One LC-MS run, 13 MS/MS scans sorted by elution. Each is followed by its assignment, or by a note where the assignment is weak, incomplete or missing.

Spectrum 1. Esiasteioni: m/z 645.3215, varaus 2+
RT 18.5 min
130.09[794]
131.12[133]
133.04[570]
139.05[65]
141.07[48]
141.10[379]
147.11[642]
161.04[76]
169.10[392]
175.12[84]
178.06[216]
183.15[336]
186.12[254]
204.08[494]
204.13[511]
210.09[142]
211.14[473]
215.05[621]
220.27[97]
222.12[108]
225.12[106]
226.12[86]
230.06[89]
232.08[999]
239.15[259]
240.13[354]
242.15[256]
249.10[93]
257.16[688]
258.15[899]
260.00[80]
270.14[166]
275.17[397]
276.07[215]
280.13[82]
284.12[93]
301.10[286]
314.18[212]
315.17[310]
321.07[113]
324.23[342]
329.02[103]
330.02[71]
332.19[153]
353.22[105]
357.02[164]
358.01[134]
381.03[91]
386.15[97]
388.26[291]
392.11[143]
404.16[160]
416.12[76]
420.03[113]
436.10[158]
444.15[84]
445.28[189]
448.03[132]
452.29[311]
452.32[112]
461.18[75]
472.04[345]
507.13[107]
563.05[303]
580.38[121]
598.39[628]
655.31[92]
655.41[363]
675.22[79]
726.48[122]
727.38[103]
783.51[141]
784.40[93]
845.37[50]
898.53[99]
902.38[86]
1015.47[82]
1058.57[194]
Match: AC[+57.0215]C[+57.0215]DK[+57.0215]PLLQK, probability 0.70
Neutral mass: 1288.628 Da
Fragment annotation: 147.11 = y1, 275.17 = y2, 388.26 = y3, 598.39 = y5, 783.51 = y6, 898.53 = y7, 1058.57 = y8, 232.08 = b2, 392.11 = b3, 507.13 = b4, 902.38 = b7, 1015.47 = b8, 130.09 = y1-17, 257.16 = y2-18, 258.15 = y2-17, 675.22 = b5-17, 386.15 = b6-18^2+, 204.08 = a2, 324.23 = int PLL, 436.10 = int C[+57.0215]C[+57.0215]D, 452.29 = int PLLQ, 461.18 = int C[+57.0215]DK[+57.0215], 133.04 = Imm-C(cam)

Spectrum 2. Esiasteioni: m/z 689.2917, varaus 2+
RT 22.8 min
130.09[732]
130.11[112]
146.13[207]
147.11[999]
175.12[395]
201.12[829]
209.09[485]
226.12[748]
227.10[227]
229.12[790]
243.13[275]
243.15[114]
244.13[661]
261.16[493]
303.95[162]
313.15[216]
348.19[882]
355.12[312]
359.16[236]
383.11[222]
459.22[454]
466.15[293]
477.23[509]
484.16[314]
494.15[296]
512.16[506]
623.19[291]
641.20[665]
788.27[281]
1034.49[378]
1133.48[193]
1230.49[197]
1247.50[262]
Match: KDDEEFIESNK + an aluminium ion in place of three protons (+23.958 Da) (site open), probability 0.90
Neutral mass: 1376.569 Da
Fragment annotation: 147.11 = y1, 261.16 = y2, 348.19 = y3, 477.23 = y4, 244.13 = b2, 359.16 = b3, 512.16 = b4, 641.20 = b5, 788.27 = b6, 130.09 = y1-17, 243.15 = y2-18, 459.22 = y4-18, 226.12 = b2-18, 227.10 = b2-17, 494.15 = b4-18, 623.19 = b5-18, 484.16 = a4, 243.13 = int IE

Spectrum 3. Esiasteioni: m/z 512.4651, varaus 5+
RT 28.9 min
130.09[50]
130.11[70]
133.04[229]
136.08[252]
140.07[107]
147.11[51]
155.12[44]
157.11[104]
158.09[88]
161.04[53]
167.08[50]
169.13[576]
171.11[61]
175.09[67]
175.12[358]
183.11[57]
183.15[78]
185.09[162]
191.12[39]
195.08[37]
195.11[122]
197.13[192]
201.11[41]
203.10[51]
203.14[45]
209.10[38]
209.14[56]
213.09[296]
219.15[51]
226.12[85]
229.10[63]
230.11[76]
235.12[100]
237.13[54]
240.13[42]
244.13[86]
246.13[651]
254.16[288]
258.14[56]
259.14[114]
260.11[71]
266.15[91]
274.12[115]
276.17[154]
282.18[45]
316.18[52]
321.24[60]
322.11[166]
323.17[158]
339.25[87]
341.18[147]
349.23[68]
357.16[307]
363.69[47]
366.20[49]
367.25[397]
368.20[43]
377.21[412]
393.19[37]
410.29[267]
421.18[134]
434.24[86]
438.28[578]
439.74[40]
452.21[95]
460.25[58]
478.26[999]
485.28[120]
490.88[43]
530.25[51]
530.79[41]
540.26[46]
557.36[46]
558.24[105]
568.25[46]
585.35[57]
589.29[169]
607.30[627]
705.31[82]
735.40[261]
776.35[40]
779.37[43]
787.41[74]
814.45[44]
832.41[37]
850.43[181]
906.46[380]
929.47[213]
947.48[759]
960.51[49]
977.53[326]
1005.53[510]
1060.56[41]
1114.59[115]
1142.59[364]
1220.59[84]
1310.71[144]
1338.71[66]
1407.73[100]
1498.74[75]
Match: RPIAFS[-18.0106]DHVHPVC[+57.0215]LPDKETTTR, probability 0.40 or RPIAFSD[-18.0106]HVHPVC[+57.0215]LPDKETTTR, probability 0.35
The fragments leave the site open.
Neutral mass: 2557.289 Da
Fragment annotation for the first candidate: 175.12 = y1, 276.17 = y2, 377.21 = y3, 478.26 = y4, 607.30 = y5, 735.40 = y6, 368.20 = y6^2+, 850.43 = y7, 947.48 = y8, 1060.56 = y9, 530.79 = y9^2+, 1220.59 = y10, 254.16 = b2, 367.25 = b3, 438.28 = b4, 585.35 = b5, 906.46 = b8, 1005.53 = b9, 1142.59 = b10, 1338.71 = b12, 1498.74 = b13, 157.11 = y1-18, 158.09 = y1-17, 259.14 = y2-17, 460.25 = y4-18, 589.29 = y5-18, 832.41 = y7-18, 929.47 = y8-18, 237.13 = b2-17, 349.23 = b3-18, 339.25 = a3, 410.29 = a4, 557.36 = a5, 977.53 = a9, 1114.59 = a10, 1310.71 = a12, 169.13 = int PV-28, 185.09 = int PD-28, 197.13 = int PV, 203.10 = int TT, 213.09 = int PD, 235.12 = int HP, 240.13 = int KE-18, 244.13 = int DK, 246.13 = int C[+57.0215]L-28, 258.14 = int KE, 260.11 = int VC[+57.0215], 274.12 = int C[+57.0215]L, 282.18 = int PIA, 322.11 = int S[-18.0106]DH, 341.18 = int PDK, 357.16 = int PVC[+57.0215], 421.18 = int S[-18.0106]DHV, 133.04 = Imm-C(cam)

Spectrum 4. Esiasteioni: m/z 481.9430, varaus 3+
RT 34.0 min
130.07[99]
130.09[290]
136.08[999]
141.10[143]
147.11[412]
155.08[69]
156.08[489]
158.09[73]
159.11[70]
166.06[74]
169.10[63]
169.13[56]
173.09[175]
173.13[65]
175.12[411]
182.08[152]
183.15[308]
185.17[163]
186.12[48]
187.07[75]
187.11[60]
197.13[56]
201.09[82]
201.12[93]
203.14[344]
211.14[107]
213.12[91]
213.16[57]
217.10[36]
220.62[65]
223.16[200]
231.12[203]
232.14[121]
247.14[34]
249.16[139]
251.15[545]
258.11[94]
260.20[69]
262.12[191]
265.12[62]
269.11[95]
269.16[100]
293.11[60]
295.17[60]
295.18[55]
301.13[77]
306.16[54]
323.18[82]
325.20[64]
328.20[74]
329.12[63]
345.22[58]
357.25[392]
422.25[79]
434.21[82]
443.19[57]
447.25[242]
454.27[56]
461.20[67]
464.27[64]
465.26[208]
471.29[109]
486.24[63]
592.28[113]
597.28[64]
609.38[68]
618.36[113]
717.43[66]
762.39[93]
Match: [+57.0215]-KHYLQVFNPIK, probability 0.75 or K[+57.0215]HYLQVFNPIK, probability 0.10
The fragments leave the site open.
Neutral mass: 1442.807 Da
Fragment annotation for the first candidate: 147.11 = y1, 260.20 = y2, 357.25 = y3, 471.29 = y4, 618.36 = y5, 717.43 = y6, 186.12 = b1, 323.18 = b2, 486.24 = b3, 130.09 = y1-17, 454.27 = y4-17, 306.16 = b2-17, 136.08 = Imm-Y

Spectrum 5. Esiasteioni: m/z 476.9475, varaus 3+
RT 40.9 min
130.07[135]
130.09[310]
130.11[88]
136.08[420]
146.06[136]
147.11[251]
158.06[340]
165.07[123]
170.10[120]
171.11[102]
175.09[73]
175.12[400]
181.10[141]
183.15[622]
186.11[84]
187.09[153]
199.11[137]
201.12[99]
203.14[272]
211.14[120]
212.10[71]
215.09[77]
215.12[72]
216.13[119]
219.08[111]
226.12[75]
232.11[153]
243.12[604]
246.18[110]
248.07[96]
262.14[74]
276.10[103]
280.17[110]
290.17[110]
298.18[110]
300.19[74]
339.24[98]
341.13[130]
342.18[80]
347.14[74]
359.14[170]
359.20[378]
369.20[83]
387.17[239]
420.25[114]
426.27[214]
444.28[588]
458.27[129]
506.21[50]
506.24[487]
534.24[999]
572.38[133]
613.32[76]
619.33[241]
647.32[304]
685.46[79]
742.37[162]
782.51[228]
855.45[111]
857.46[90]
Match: M[+15.9949]IS[-18.0106]GFIPLKPTVK, probability 0.55
Neutral mass: 1427.821 Da
Fragment annotation: 147.11 = y1, 246.18 = y2, 444.28 = y4, 572.38 = y5, 685.46 = y6, 782.51 = y7, 387.17 = b4, 534.24 = b5, 647.32 = b6, 857.46 = b8, 130.09 = y1-17, 426.27 = y4-18, 243.12 = b2-18, 506.24 = a5, 619.33 = a6, 280.17 = int PTV-18, 298.18 = int PTV, 339.24 = int PLK

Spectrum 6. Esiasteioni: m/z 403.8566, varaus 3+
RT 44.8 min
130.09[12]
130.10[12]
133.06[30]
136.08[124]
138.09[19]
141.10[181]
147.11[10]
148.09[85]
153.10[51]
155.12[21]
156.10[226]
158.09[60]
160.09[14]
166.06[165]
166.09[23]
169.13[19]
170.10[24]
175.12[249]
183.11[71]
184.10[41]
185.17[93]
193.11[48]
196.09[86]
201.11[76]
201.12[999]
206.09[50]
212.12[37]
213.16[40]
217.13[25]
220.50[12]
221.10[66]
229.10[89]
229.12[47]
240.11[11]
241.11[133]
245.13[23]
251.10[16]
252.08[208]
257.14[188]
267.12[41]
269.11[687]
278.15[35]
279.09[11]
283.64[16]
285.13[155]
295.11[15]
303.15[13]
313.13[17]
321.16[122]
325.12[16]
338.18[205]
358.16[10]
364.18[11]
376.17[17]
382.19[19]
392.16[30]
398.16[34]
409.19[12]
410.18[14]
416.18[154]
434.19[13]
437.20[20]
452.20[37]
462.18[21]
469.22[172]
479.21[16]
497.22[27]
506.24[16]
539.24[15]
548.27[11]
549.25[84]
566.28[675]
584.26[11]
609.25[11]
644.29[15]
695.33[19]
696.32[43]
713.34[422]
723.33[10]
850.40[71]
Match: N[+0.9840]IMHFPMYR, probability 0.98
Modifications: deamidation on N1
Monoisotopic mass: 1208.5471 Da
Neutral mass: 1208.548 Da
Stretches of unproven order: N1-I2
Fragment annotation: 175.12 = y1, 338.18 = y2, 469.22 = y3, 566.28 = y4, 283.64 = y4^2+, 713.34 = y5, 850.40 = y6, 229.12 = b2, 497.22 = b4, 644.29 = b5, 158.09 = y1-17, 321.16 = y2-17, 452.20 = y3-17, 548.27 = y4-18, 549.25 = y4-17, 696.32 = y5-17, 479.21 = b4-18, 723.33 = b6-18, 201.12 = a2, 201.11 = int PM-28, 217.13 = int FP-28, 229.10 = int PM, 241.11 = int MH-28, 245.13 = int FP, 257.14 = int HF-28, 267.12 = int MY-28, 269.11 = int MH, 285.13 = int HF, 295.11 = int MY, 376.17 = int FPM, 382.19 = int IMH, 392.16 = int PMY, 416.18 = int MHF, 136.08 = Imm-Y

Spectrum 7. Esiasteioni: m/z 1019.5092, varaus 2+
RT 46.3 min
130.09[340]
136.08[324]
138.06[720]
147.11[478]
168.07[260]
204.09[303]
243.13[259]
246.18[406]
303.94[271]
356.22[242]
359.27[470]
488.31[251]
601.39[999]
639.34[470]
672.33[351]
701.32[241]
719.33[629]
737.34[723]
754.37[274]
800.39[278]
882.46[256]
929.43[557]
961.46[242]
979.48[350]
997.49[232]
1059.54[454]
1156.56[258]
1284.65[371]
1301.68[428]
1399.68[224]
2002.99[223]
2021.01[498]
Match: DTEGLRQELNKDLELVK plus a calcium ion in place of two protons (+37.947 Da), site not determined, probability 0.90
Neutral mass: 2037.004 Da
Fragment annotation: 147.11 = y1, 246.18 = y2, 359.27 = y3, 488.31 = y4, 601.39 = y5, 754.37 = y6, 882.46 = y7, 672.33 = b6, 800.39 = b7, 929.43 = b8, 1156.56 = b10, 1284.65 = b11, 719.33 = b12^2+, 130.09 = y1-17, 737.34 = y6-17, 979.48 = y8-17, 243.13 = int EL, 356.22 = int LEL

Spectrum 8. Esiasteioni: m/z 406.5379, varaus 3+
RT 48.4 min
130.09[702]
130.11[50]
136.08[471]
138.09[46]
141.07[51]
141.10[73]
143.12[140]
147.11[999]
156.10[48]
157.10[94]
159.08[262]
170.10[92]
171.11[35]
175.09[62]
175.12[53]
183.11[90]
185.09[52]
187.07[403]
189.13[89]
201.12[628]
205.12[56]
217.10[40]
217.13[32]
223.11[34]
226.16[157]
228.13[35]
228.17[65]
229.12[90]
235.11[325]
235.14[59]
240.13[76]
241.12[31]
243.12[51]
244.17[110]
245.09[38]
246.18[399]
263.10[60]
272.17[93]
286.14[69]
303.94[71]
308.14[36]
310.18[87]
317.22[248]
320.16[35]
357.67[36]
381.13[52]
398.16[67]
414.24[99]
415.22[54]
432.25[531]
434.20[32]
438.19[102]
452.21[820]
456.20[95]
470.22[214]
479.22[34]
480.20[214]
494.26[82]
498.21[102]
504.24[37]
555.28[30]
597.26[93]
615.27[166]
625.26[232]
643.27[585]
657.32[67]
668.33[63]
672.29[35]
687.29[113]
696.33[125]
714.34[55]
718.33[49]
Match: DLATVYVDAVK with an aluminium ion in place of three protons (+23.958 Da) (unlocalised), probability 0.90
Neutral mass: 1216.592 Da
Fragment annotation: 147.11 = y1, 246.18 = y2, 317.22 = y3, 456.20 = y4, 555.28 = y5, 718.33 = y6, 229.12 = b2, 130.09 = y1-17, 228.17 = y2-18, 438.19 = y4-18, 201.12 = a2, 136.08 = Imm-Y

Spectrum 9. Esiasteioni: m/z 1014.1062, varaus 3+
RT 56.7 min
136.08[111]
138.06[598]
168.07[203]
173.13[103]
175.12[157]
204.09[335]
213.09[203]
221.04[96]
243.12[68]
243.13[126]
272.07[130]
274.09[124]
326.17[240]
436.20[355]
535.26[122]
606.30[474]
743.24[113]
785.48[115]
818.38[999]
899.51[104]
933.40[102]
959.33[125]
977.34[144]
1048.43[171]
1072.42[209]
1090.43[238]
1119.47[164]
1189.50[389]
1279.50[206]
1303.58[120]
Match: DC[+57.0215]QDHSFSIVIETVQC[+57.0215]ADDPDAVC[+57.0215]TR isolated at M+2, probability 0.99
Modifications: carbamidomethylation on C2, carbamidomethylation on C16 and carbamidomethylation on C24
Monoisotopic mass: 3037.2852 Da
Neutral mass: 3039.297 Da (M+2 peak)
Stretches of unproven order: D1-S6, F7-S8, I11-Q15, P20-D21, C24-T25
Fragment annotation: 175.12 = y1, 436.20 = y3, 535.26 = y4, 606.30 = y5, 818.38 = y7, 933.40 = y8, 1048.43 = y9, 1119.47 = y10, 1279.50 = y11, 743.24 = b6, 977.34 = b8, 1090.43 = b9, 1189.50 = b10, 959.33 = b8-18, 1072.42 = b9-18, 213.09 = int DP, 243.13 = int IE

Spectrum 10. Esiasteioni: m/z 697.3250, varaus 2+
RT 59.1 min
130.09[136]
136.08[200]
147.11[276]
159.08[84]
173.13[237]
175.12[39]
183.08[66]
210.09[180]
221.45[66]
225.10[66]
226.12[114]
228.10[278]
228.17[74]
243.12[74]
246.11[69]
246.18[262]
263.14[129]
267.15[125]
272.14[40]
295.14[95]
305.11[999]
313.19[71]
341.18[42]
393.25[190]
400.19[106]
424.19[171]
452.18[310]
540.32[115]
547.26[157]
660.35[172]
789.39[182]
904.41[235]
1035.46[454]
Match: ASSIMDELFQD[-18.0106]R, probability 0.90
Modifications: dehydration on D11
Monoisotopic mass: 1392.6344 Da
Neutral mass: 1392.635 Da
Stretches of unproven order: A1-S2
Fragment annotation: 175.12 = y1, 272.14 = y2, 400.19 = y3, 547.26 = y4, 660.35 = y5, 789.39 = y6, 904.41 = y7, 1035.46 = y8, 159.08 = b2, 246.11 = b3, 228.10 = b3-18, 341.18 = b4-18

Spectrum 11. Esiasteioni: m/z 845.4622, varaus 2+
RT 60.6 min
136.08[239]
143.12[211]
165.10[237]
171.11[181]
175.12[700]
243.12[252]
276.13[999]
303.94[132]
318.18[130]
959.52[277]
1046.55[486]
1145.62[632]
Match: GIFQVVSGGTVLQ[+0.9840]LDR, probability 0.80
Neutral mass: 1688.910 Da
Fragment annotation: 175.12 = y1, 959.52 = y9, 1046.55 = y10, 1145.62 = y11, 171.11 = b2, 318.18 = b3, 143.12 = a2, 276.13 = int FQ

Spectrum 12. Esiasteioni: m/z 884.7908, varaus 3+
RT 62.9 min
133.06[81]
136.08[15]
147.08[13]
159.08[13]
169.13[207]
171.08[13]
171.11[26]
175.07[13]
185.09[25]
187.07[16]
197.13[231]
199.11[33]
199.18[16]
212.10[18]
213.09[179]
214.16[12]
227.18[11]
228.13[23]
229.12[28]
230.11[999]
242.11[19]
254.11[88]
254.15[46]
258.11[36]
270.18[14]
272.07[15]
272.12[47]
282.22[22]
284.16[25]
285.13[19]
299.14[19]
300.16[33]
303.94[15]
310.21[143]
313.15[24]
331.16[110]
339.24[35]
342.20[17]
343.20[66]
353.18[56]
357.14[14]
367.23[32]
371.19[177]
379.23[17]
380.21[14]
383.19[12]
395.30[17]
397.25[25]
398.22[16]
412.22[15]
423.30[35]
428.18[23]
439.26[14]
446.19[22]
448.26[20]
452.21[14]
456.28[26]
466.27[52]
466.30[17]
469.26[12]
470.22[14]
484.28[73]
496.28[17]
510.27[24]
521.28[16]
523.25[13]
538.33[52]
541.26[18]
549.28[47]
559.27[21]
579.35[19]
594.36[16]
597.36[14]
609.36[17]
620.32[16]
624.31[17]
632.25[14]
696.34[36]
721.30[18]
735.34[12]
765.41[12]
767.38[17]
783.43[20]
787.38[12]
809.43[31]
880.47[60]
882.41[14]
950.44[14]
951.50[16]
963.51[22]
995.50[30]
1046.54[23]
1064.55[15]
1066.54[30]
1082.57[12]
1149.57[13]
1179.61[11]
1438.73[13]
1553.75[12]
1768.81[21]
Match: SSPVIIDASTAIDAPSNLHFLATTPN, probability 0.90
Modifications: none
Monoisotopic mass: 2651.3443 Da
Neutral mass: 2651.351 Da
Specificity: one end was not made by the enzyme
Stretches of unproven order: D7-A8, S9-T23
Fragment annotation: 133.06 = y1, 230.11 = y2, 331.16 = y3, 175.07 = b2, 272.12 = b3, 371.19 = b4, 484.28 = b5, 597.36 = b6, 783.43 = b8, 212.10 = y2-18, 213.09 = y2-17, 313.15 = y3-18, 254.11 = b3-18, 353.18 = b4-18, 466.27 = b5-18, 579.35 = b6-18, 765.41 = b8-18, 147.08 = a2, 343.20 = a4, 456.28 = a5, 159.08 = int AS, 169.13 = int PV-28, 171.11 = int TP-28, 185.09 = int SP, 187.07 = int DA, 197.13 = int PV, 199.11 = int TP, 199.18 = int II-28, 227.18 = int II, 228.13 = int NL, 229.12 = int ID, 285.13 = int HF, 299.14 = int PSN, 300.16 = int IDA, 310.21 = int PVI, 342.20 = int IID, 397.25 = int SPVI, 398.22 = int LHF, 412.22 = int PSNL, 423.30 = int PVII, 469.26 = int HFLA, 538.33 = int PVIID, 549.28 = int PSNLH, 609.36 = int PVIIDA

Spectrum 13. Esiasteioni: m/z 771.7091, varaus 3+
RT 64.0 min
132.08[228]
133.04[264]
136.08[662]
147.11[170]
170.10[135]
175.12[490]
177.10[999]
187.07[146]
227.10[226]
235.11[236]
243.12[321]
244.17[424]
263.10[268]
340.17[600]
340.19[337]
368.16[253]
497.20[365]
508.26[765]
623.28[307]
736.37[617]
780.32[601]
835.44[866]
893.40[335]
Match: [+57.0215]-FYEGPELVADSNVVLDTTMR, probability 0.40
Neutral mass: 2312.105 Da
Fragment annotation: 175.12 = y1, 508.26 = y4, 623.28 = y5, 736.37 = y6, 835.44 = y7, 368.16 = b2, 497.20 = b3, 780.32 = b6, 893.40 = b7, 177.10 = a1, 340.17 = a2, 187.07 = int EG, 227.10 = int PE, 340.19 = int PEL, 136.08 = Imm-Y

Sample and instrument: Organism: Equus caballus. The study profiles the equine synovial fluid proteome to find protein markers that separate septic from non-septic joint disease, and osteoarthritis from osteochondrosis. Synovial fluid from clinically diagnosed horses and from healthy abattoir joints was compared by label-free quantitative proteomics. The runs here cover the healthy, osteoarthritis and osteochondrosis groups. Recorded for this sample: material: synovial fluid; health: osteochondrosis; extract: ProteoMiner low-abundance protein enrichment, on-bead tryptic digest. Digest: trypsin. Tandem mass spectra were obtained on Q Exactive.